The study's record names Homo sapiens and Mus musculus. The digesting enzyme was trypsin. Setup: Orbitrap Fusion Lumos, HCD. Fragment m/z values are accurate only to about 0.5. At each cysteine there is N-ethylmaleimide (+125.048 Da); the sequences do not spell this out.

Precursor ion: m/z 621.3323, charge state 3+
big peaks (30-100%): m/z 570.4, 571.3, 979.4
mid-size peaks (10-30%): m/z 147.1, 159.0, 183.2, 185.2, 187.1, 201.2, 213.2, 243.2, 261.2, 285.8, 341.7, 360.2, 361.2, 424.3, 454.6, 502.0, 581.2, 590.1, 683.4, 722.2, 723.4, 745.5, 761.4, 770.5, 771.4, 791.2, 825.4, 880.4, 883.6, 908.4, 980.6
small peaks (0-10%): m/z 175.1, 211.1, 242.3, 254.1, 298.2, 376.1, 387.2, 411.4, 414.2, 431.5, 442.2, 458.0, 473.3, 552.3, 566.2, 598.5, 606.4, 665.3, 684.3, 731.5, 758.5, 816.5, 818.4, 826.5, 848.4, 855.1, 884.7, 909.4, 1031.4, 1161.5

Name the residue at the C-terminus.
K (lysine).

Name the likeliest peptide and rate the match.
YPDFAAGWALSIPLVNK - almost certain, 99%

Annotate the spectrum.
* 570.4 = y5
* 979.4 = b9
* 571.3 = y5 M+1
* 770.5 = y7
* 159.0 = imm(W)
* 261.2 = y2 or b2
* 285.8 = y5++
* 360.2 = y3
* 980.6 = b9 M+1
* 722.2 = b7
* 883.6 = y8
* 908.4 = b8
* 683.4 = y6
* 581.2 = b11-H2O++
* 147.1 = y1
* 243.2 = y2-H2O or b2-H2O
* 771.4 = y7 M+1
* 442.2 = y8++
* 665.3 = b6
* 1161.5 = b11-H2O
* 909.4 = b8 M+1
* 884.7 = y8 M+1
* 376.1 = b3
* 473.3 = y4

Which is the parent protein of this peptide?
Beta-1,3-glucosyltransferase (B3GLCT, Q6Y288, Homo sapiens), residues 183 to 199; it is shared, with other genes numbering 1.

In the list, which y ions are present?
y1, y3, y4, y5, y6, y7 and y8.

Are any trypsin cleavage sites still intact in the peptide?
No missed sites.